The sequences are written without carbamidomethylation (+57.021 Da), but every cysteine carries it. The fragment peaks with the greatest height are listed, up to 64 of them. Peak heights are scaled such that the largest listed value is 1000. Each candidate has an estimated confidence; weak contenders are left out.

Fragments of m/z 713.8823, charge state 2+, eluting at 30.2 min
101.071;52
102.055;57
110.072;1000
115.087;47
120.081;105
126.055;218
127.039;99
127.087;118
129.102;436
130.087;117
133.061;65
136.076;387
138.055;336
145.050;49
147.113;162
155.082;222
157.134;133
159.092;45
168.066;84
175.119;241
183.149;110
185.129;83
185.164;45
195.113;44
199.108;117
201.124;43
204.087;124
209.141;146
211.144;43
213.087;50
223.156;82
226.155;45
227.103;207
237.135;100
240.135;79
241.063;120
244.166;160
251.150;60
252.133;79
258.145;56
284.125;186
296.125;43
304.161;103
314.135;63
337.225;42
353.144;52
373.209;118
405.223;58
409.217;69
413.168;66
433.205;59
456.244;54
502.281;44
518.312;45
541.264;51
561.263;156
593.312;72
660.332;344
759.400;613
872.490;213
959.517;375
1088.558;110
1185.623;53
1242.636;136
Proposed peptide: LAGPESIVVQEER
Match confidence: 0.99
Explained intensity: 35% | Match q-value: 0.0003 | Protein's organism: Trichuris suis | Neutral mass: 1425.750 Da | Stretches of unproven order: L1-A2
Peak labels: 175.119 [y1]; 304.161 [y2]; 433.205 [y3]; 561.263 [y4]; 660.332 [y5]; 759.400 [y6]; 872.490 [y7]; 959.517 [y8]; 1088.558 [y9]; 1185.623 [y10]; 593.312 [y10^2+]; 1242.636 [y11]; 185.129 [b2]; 157.134 [a2]; 284.125 [int(GPE)]; 296.125 [int(PES-H2O)]; 314.135 [int(PES)]; 456.244 [int(VVQE)]; 101.071 [imm Q]; 102.055 [imm E]

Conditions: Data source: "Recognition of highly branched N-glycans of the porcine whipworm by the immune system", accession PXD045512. The sample was taken from Trichuris suis. Protein cleavage by trypsin. Spectrometer: Q Exactive.